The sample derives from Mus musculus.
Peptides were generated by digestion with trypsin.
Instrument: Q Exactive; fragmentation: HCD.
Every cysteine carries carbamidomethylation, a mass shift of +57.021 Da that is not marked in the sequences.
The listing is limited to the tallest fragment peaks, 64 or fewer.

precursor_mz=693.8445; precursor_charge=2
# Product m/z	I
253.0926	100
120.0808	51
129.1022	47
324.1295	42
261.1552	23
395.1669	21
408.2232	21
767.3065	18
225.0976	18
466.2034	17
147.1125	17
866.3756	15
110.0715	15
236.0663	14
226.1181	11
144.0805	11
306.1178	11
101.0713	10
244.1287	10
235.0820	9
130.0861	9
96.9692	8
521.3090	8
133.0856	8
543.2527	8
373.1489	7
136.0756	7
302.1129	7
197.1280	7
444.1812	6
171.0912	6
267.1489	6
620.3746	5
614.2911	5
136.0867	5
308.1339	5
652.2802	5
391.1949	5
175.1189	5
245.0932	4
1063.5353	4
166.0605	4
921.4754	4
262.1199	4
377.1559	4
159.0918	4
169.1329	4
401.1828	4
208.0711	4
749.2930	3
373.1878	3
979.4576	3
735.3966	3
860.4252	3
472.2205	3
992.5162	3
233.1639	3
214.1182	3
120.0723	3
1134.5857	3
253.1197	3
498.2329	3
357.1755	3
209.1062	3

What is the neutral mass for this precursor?
Neutral mass: 1385.674 Da; formula: (m/z − 1.00728) × 2.

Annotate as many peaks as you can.
y1 +K at 147.1125 | y2 +N at 261.1552 | y3 +F at 408.2232 | y4 +I at 521.3090 | y5 +V at 620.3746 | y6 +D at 735.3966 | y7 +W at 921.4754 | y8 +A at 992.5162 | y10 +AA at 1134.5857 | b2 +DH at 253.0926 | b3 +A at 324.1295 | b4 +A at 395.1669 | b5 +A at 466.2034 | b6 +W at 652.2802 | b7 +D at 767.3065 | b8 +V at 866.3756 | b9 +I at 979.4576 | y1-H2O at 129.1022 | y1-NH3 at 130.0861 | y2-NH3 at 244.1287 | y3-NH3 at 391.1949 | b2-H2O at 235.0820 | b3-H2O at 306.1178 | b4-H2O at 377.1559 | b7-H2O at 749.2930 | a2 at 225.0976 | internal-AAA at 214.1182 | internal-FN at 262.1199 | internal-WD at 302.1129 | internal-AWD at 373.1489 | internal-WDV at 401.1828 | internal-AWDV at 472.2205 | imm. H at 110.0715 | imm. F at 120.0808 | imm. W at 159.0918

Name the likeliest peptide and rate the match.
DHAAAWDVIFNK - very strong

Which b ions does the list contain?
b2, b3, b4, b5, b6, b7, b8 and b9.